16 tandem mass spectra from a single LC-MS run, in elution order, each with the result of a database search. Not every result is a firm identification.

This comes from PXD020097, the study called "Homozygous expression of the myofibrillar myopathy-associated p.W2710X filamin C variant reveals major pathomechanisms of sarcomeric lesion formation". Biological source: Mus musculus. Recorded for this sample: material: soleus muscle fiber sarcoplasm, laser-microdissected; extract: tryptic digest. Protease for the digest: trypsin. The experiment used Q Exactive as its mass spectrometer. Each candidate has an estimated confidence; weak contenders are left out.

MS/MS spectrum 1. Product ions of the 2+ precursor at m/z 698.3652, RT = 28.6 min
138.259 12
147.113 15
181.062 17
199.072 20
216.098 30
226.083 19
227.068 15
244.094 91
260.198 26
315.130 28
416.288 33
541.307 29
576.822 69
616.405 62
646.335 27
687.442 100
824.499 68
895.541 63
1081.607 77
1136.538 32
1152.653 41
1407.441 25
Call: NEAGEAHASIK[Formyl]IK (confidence 90%)
Modifications: formylation on K11 | Formula: C59H98N18O21 | Bonds covered: 9 of 12 | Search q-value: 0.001 | Source protein: Myosin-binding protein C, slow-type (Mybpc1, A0A571BEN1) | Location: 590-602
Annotated peaks:
147.113	y1
260.198	y2
416.288	y3
616.405	y5
687.442	y6
824.499	y7
895.541	y8
1081.607	y10
541.307	y10²⁺
576.822	y11²⁺
244.094	b2
315.130	b3
1136.538	b11
226.083	b2-H2O
227.068	b2-NH3
216.098	a2

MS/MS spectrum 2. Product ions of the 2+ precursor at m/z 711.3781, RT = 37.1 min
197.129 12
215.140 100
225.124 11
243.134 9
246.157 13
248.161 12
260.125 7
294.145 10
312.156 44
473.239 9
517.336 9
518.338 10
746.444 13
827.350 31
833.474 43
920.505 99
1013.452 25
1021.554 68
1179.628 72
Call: ELSATSSTQK[Formyl]ITK (confidence 90%)
Modifications: formylation on K10 | Formula: C59H104N16O24 | Bonds covered: 7 of 12 | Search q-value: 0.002 | Source protein: Titin (Ttn, A2ASS6) | Location: 846-858
Annotated peaks:
248.161	y2
517.336	y4
746.444	y6
833.474	y7
920.505	y8
1021.554	y9
1179.628	y11
243.134	b2
225.124	b2-H2O
312.156	b3-H2O
215.140	a2
260.125	int(SAT)
473.239	int(STQK[Formyl])

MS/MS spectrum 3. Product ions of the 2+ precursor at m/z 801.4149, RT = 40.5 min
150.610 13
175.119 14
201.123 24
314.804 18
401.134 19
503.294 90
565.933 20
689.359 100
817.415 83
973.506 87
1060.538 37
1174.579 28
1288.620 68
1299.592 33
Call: LSINNSK[Formyl]QGESQLR (confidence 90%)
Modifications: formylation on K7 | Formula: C65H112N22O25 | Bonds covered: 9 of 13 | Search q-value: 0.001 | Source protein: Titin (Ttn, A2ASS6) | Location: 16543-16556
Annotated peaks:
175.119	y1
503.294	y4
689.359	y6
817.415	y7
973.506	y8
1060.538	y9
1174.579	y10
1288.620	y11
201.123	b2

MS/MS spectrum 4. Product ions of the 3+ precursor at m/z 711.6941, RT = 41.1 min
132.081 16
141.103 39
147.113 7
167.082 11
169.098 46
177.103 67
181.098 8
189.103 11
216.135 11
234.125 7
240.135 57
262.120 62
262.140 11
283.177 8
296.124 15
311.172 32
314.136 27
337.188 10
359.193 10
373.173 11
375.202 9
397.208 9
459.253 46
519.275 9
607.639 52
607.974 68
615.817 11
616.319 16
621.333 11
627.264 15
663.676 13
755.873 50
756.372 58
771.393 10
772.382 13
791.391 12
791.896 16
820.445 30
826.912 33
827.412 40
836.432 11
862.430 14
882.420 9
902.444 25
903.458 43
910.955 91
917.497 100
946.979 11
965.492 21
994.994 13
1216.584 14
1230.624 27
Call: [Carbamidomethyl]-FGLSKPSEPSEPTVTKEDK (confidence 60%)
Annotated peaks:
147.113	y1
262.140	y2
519.275	y4
820.445	y7
917.497	y8
459.253	y8²⁺
1230.624	y11
615.817	y11²⁺
772.382	y14²⁺
836.432	y15²⁺
262.120	b2
375.202	b3
903.458	b8
1216.584	b11
373.173	y3-H2O
177.103	a1
234.125	a2
296.124	int(PSE-H2O)
314.136	int(PSE)
359.193	int(TKE)
627.264	int(PSEPSE)
616.319	y11²⁺+i

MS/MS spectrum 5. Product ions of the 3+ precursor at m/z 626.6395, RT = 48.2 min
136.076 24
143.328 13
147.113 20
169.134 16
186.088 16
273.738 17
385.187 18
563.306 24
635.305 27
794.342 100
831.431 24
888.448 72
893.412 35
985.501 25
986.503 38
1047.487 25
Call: [Carbamidomethyl]-AGVGEHADVPGPVMVEEK (confidence 35%)
Annotated peaks:
147.113	y1
635.305	y5
831.431	y7
888.448	y8
985.501	y9
186.088	b2
794.342	b8
893.412	b9
1047.487	b11
385.187	int(GPVM)

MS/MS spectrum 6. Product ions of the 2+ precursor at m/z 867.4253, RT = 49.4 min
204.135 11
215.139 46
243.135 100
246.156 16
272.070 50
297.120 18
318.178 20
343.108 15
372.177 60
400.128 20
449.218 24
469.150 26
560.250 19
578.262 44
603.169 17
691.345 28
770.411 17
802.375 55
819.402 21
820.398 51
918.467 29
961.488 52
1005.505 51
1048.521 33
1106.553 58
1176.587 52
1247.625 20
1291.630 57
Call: no reliable match

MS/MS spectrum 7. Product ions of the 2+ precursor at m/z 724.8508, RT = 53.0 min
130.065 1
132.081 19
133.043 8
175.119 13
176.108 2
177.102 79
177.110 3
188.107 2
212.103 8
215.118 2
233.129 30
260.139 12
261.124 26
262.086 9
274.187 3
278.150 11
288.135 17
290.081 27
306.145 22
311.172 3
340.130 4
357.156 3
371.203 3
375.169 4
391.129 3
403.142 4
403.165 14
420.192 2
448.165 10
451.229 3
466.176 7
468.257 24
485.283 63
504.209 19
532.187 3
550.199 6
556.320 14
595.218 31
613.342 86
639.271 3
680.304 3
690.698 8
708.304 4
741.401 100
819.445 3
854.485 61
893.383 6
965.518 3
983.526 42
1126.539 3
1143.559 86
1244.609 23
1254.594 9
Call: [Carbamidomethyl]-FTC[Carbamidomethyl]EIQGAPNVR (confidence 85%)
Modifications: carbamidomethylation on the N-terminus and carbamidomethylation on C3 | Formula: C61H97N19O20S | Bonds covered: 10 of 11 | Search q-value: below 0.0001 | Source protein: Titin (Ttn, A2ASS6) | Location: 4363-4374
Annotated peaks:
175.119	y1
274.187	y2
485.283	y4
556.320	y5
613.342	y6
741.401	y7
371.203	y7²⁺
854.485	y8
983.526	y9
1143.559	y10
1244.609	y11
306.145	b2
466.176	b3
595.218	b4
708.304	b5
893.383	b7
468.257	y4-NH3
965.518	y9-H2O
1126.539	y10-NH3
288.135	b2-H2O
448.165	b3-H2O
177.102	a1
278.150	a2
680.304	a5
212.103	int(PN)
262.086	int(TC[Carbamidomethyl])
290.081	int(C[Carbamidomethyl]E)
311.172	int(PNV)
391.129	int(TC[Carbamidomethyl]E)
403.165	int(C[Carbamidomethyl]EI)
504.209	int(TC[Carbamidomethyl]EI)
133.043	C(cam) immonium

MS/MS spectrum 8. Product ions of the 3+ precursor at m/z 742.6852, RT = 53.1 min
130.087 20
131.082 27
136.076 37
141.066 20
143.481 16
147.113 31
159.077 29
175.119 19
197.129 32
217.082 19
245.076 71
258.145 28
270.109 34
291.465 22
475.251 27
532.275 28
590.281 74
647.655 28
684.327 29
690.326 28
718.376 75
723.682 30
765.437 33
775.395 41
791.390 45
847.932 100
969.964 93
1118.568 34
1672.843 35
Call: GTEDELDK[Carbamidomethyl]YSEALKDAQEK (confidence 40%) / GTEDELD[Carbamidomethyl]KYSEALKDAQEK (confidence 25%)
The peaks do not settle the modification site.
Annotated peaks, assuming the first:
147.113	y1
475.251	y4
590.281	y5
718.376	y6
1118.568	y10
791.390	y13²⁺
847.932	y14²⁺
969.964	y16²⁺
723.682	y18³⁺
159.077	b2
130.087	y1-NH3
258.145	y2-H2O
141.066	b2-H2O
270.109	b3-H2O
131.082	a2
217.082	int(SE)
245.076	int(ED)
136.076	Y immonium

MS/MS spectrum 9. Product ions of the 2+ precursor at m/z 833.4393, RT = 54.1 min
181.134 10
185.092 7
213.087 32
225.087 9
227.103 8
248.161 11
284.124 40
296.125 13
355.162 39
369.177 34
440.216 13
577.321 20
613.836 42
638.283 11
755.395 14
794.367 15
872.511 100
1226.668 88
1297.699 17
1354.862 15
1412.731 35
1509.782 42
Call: [Carbamidomethyl]-VPDAPEQPVVTEVTK (confidence 85%)
Modifications: carbamidomethylation on the N-terminus | Formula: C73H120N18O26 | Bonds covered: 7 of 14 | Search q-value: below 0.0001 | Source protein: Titin (Ttn, A2ASS6) | Location: 18800-18814
Annotated peaks:
248.161	y2
577.321	y5
872.511	y8
1226.668	y11
613.836	y11²⁺
1297.699	y12
1412.731	y13
1509.782	y14
755.395	y14²⁺
369.177	b3
440.216	b4
794.367	b7
185.092	int(PD-CO)
213.087	int(PD)
227.103	int(PE)
284.124	int(PDA)
355.162	int(PEQ)
638.283	int(PDAPEQ)

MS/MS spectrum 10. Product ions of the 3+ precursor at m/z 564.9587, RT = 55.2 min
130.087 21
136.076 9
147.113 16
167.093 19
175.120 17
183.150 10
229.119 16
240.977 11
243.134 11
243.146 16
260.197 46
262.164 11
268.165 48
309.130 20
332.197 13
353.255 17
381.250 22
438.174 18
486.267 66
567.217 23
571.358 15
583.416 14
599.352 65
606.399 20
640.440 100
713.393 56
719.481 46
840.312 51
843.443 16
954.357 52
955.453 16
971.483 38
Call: [Carbamidomethyl]-HNEETGDNVGPLIIK (confidence 50%) / H[Carbamidomethyl]NEETGDNVGPLIIK (confidence 20%)
The peaks do not settle the modification site.
Annotated peaks, assuming the first:
147.113	y1
260.197	y2
583.416	y5
640.440	y6
309.130	b2
438.174	b3
567.217	b4
840.312	b7
954.357	b8
130.087	y1-NH3
167.093	a1
268.165	int(GPL)
381.250	int(GPLI)

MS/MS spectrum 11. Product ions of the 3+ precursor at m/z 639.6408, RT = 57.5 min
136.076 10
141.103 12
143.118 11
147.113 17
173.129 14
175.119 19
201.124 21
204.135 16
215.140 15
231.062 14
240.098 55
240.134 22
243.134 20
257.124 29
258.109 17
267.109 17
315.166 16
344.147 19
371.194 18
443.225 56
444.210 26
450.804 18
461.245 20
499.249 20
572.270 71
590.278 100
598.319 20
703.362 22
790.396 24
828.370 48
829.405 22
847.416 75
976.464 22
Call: LEQQVDDLEGSLEQE[Carbamidomethyl]K (confidence 60%) / LEQQVDDLEGSLEQEK[Carbamidomethyl] (confidence 10%)
The peaks do not settle the modification site.
Annotated peaks, assuming the first:
147.113	y1
590.278	y4
703.362	y5
790.396	y6
847.416	y7
976.464	y8
243.134	b2
371.194	b3
499.249	b4
598.319	b5
828.370	b7
315.166	y2-H2O
443.225	y3-H2O
444.210	y3-NH3
572.270	y4-H2O
829.405	y7-H2O
215.140	a2
173.129	int(SL-CO)
201.124	int(SL)
231.062	int(DD)
240.098	int(EQ-H2O)
257.124	int(QQ)
258.109	int(EQ)
344.147	int(DDL)

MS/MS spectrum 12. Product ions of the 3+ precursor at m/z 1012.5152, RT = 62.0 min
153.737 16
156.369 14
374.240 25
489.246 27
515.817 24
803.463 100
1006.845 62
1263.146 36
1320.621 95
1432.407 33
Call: ALQEAHQQALDDLQAEEDKVNTLTK[Formyl]AK (confidence 30%) / ALQEAHQQALDDLQAEEDKVNTLTKAK[Formyl] (confidence 10%)
The peaks do not settle the modification site.
Annotated peaks, assuming the first:
374.240	y3
803.463	y7
515.817	y9²⁺
489.246	b9²⁺
1320.621	b12
1006.845	prec-NH3³⁺

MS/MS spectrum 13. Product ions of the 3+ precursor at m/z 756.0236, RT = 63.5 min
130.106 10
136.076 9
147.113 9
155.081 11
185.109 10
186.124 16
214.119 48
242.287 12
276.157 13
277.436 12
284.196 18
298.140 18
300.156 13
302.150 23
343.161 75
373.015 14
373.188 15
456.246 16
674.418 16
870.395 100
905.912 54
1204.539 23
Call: [Carbamidomethyl]-VGEIAPGFAYSEYEKEYEK (confidence 40%)
Annotated peaks:
147.113	y1
276.157	y2
1204.539	y9
870.395	y14²⁺
905.912	y15²⁺
214.119	b2
343.161	b3
456.246	b4
186.124	a2
155.081	int(PG)
300.156	int(GEI)
302.150	int(PGF)
373.188	int(APGF)
136.076	Y immonium

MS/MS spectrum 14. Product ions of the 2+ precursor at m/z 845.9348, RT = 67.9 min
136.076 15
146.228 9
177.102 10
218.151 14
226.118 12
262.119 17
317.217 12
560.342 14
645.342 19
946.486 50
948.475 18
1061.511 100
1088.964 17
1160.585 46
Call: GVGFGLVDSEK[Formyl]DAAVAK (confidence 35%)
Annotated peaks:
218.151	y2
317.217	y3
946.486	y9
1061.511	y10
1160.585	y11
262.119	int(GFG)

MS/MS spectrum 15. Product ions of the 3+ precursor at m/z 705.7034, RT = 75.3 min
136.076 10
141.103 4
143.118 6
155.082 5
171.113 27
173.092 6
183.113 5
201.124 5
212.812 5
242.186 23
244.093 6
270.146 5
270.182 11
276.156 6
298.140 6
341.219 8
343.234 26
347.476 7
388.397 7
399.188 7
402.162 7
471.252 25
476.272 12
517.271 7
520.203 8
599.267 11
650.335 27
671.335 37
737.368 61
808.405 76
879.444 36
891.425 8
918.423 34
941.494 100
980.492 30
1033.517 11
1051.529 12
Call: [Carbamidomethyl]-VLASNEYGIGLPAETAEPVK (confidence 40%)
Annotated peaks:
343.234	y3
941.494	y9
471.252	y9²⁺
270.182	b2
341.219	b3
671.335	b6
891.425	b8
242.186	a2
143.118	int(GI-CO)
155.082	int(TA-H2O)
171.113	int(GI)
173.092	int(TA)
244.093	int(NE)
298.140	int(PAE)
399.188	int(PAET)
402.162	int(ASNE)
599.267	int(PAETAE)
136.076	Y immonium

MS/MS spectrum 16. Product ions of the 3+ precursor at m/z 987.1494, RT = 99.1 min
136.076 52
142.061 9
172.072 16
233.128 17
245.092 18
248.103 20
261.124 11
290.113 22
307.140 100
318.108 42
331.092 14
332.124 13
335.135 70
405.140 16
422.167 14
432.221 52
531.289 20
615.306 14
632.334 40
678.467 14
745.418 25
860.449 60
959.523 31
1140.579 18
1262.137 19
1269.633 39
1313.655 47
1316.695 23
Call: [Carbamidomethyl]-NYSPYYNTIDDLKDQIVDLTVGNNK (confidence 35%)
Annotated peaks:
432.221	y4
531.289	y5
632.334	y6
745.418	y7
860.449	y8
959.523	y9
1269.633	y22²⁺
172.072	b1
335.135	b2
422.167	b3
615.306	y6-NH3
318.108	b2-NH3
405.140	b3-NH3
307.140	a2
233.128	int(PY-CO)
261.124	int(PY)
136.076	Y immonium